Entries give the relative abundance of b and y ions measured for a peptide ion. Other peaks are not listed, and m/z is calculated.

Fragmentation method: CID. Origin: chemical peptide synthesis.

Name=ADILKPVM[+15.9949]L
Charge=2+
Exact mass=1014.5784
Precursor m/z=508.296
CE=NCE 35
187.071 7 b2
271.171 1 b5(2+)
279.137 17 y2
300.155 49 b3
302.180 1 y5(2+)
319.697 1 b6(2+)
369.231 1 b7(2+)
378.206 1 y3
413.239 56 b4
415.264 69 y7(2+)
442.749 100 b8(2+)
475.258 53 y4
541.334 16 b5
603.353 97 y5
638.387 1 b6
716.438 81 y6
737.456 25 b7
829.522 19 y7
884.491 33 b8
944.549 1 y8

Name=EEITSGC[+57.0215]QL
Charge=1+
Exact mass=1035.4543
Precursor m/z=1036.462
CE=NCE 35
372.177 3 b3
420.191 17 y3
473.224 2 b4
477.213 14 y4
560.256 5 b5
564.245 55 y5
617.278 5 b6
665.292 100 y6
777.308 36 b7
778.376 57 y7
905.367 69 b8
907.419 1 y8

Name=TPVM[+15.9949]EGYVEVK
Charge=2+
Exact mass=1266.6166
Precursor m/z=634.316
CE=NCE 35
199.108 5 b2
246.181 30 y2
298.176 15 b3
375.224 12 y3
412.213 1 y7(2+)
445.212 10 b4
474.292 12 y4
485.731 5 y8(2+)
535.265 35 y9(2+)
574.254 13 b5
583.792 100 y10(2+)
637.356 1 y5
694.377 41 y6
794.339 8 b7
823.420 54 y7
893.407 14 b8
970.455 60 y8
1022.450 42 b9
1069.523 27 y9
1121.518 11 b10
1166.576 1 y10

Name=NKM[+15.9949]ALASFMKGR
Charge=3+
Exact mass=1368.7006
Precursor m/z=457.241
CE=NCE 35
175.119 3 y1
180.621 1 y3(2+)
231.112 9 b4(2+)
232.140 6 y2
243.145 12 b2
246.142 5 y4(2+)
287.655 1 b5(2+)
319.676 8 y5(2+)
323.173 3 b6(2+)
360.235 18 y3
363.192 24 y6(2+)
366.689 1 b7(2+)
390.181 9 b3
398.710 14 y7(2+)
440.223 43 b8(2+)
455.252 1 y8(2+)
461.218 1 b4
490.771 55 y9(2+)
491.276 55 y4
505.744 1 b9(2+)
564.289 100 y10(2+)
569.791 2 b10(2+)
574.302 20 b5
598.302 2 b11(2+)
628.336 7 y11(2+)
638.344 11 y5
645.339 6 b6
725.376 11 y6
732.371 2 b7
796.413 7 y7
879.439 1 b8
909.497 1 y8
980.535 1 y9
1010.480 1 b9
1127.570 1 y10
1138.575 1 b10

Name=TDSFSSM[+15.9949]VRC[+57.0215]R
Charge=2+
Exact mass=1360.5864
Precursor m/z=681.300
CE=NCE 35
217.082 1 b2
304.114 1 b3
335.150 1 y2
369.181 1 y5(2+)
412.697 2 y6(2+)
451.182 1 b4
456.213 1 y7(2+)
491.251 1 y3
514.229 1 b9(2+)
529.747 1 y8(2+)
538.214 1 b5
573.263 100 y9(2+)
590.319 1 y4
594.245 2 b10(2+)
625.246 1 b6
630.777 2 y10(2+)
737.355 1 y5
772.282 1 b7
824.387 1 y6
871.350 1 b8
911.419 1 y7
1027.451 1 b9
1058.487 1 y8
1187.482 1 b10

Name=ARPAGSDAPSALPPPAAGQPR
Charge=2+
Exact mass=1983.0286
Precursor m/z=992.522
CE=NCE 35
396.235 1 b4
400.230 1 y3
453.257 1 b5
457.252 2 y4
491.241 1 b11(2+)
502.288 1 y10(2+)
528.289 1 y5
540.289 2 b6
581.322 1 y12(2+)
596.309 1 b13(2+)
599.326 1 y6
629.849 1 y13(2+)
655.316 65 b7
665.367 1 y14(2+)
693.362 1 b15(2+)
696.379 1 y7
726.353 6 b8
728.881 1 b16(2+)
764.399 1 b17(2+)
766.397 1 y16(2+)
792.910 1 b18(2+)
793.432 2 y8
794.908 1 y17(2+)
823.406 1 b9
830.426 4 y18(2+)
890.484 32 y9
905.466 1 b20(2+)
910.438 2 b10
957.003 3 y20(2+)
981.475 2 b11
1003.568 4 y10
1074.605 3 y11
1094.559 23 b12
1161.637 5 y12
1191.612 3 b13
1258.690 17 y13
1288.664 1 b14
1329.727 100 y14
1444.754 2 y15
1456.754 1 b16
1527.791 1 b17
1531.786 1 y16
1584.813 1 b18
1659.845 1 y18
1712.871 5 b19
1756.898 11 y19
1809.924 1 b20